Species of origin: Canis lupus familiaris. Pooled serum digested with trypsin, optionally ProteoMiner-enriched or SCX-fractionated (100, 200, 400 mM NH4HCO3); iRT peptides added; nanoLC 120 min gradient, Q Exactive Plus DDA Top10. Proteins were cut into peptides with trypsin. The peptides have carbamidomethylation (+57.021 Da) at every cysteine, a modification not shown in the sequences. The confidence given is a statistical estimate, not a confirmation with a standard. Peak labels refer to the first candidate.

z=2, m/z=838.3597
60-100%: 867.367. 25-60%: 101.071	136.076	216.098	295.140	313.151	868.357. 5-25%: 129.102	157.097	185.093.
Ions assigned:
867.367: y7
185.093: b2 +PS
313.151: b3 +Q
129.102: y1-H2O
295.140: b3-H2O
157.097: a2
216.098: int SQ
101.071: immonium Q
136.076: immonium Y
Likeliest peptide: PSQFYGEPCNFSDK (uncertain, 60%)
Measured neutral mass: 1674.705 Da